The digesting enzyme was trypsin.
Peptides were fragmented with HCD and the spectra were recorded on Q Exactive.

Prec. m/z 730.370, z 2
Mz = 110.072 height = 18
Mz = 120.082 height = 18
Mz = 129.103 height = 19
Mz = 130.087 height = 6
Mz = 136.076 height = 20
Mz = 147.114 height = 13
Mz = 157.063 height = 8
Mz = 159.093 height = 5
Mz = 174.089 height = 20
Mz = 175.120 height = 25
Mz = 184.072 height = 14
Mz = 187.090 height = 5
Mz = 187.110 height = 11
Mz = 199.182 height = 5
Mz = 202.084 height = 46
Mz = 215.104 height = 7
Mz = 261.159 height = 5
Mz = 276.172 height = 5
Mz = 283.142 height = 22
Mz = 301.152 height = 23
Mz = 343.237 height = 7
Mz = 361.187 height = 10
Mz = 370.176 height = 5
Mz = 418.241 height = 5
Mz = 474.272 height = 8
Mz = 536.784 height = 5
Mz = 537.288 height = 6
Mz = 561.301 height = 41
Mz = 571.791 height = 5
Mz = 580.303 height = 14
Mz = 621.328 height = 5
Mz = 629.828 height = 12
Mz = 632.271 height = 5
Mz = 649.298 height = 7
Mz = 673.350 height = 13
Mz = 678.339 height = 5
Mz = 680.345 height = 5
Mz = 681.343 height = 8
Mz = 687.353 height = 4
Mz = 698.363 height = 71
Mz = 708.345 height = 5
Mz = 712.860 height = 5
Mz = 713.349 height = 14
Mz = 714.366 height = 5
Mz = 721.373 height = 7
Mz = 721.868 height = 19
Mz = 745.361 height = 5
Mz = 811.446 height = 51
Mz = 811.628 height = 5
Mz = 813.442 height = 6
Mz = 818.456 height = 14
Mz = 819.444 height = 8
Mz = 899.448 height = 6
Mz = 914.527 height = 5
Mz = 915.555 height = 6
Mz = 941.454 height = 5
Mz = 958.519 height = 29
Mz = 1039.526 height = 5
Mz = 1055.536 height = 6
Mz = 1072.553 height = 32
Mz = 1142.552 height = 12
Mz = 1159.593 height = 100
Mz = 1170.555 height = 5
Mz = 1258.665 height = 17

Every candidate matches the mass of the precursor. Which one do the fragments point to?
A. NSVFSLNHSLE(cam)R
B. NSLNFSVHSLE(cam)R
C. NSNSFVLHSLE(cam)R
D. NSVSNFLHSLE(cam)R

D - NSVSNFLHSLE(cam)R. Tally of matched b and y ions: 13 for A, 10 for B, 12 for C and 18 for D.

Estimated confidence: very likely, 90%
Fragment annotation: 175.120 y1 +R; 361.187 y2 +E(cam); 474.272 y3 +L; 561.301 y4 +S; 698.363 y5 +H; 811.446 y6 +L; 958.519 y7 +F; 1072.553 y8 +N; 536.784 y8^2; 1159.593 y9 +S; 580.303 y9^2; 1258.665 y10 +V; 629.828 y10^2; 673.350 y11^2 +S; 202.084 b2 +NS; 301.152 b3 +V; 649.298 b6 +SNF; 899.448 b8 +LH; 680.345 y5-H2O; 681.343 y5-NH3; 1055.536 y8-NH3; 571.791 y9-NH3^2; 621.328 y10-NH3^2; 184.072 b2-H2O; 283.142 b3-H2O; 370.176 b4-H2O; 632.271 b6-NH3; 745.361 b7-NH3; 174.089 a2; 721.373 p-H2O^2; 721.868 p-NH3^2; 187.110 int. SV; 261.159 int. FL; 110.072 imm H; 120.082 imm F; 537.288 y8^2 M+1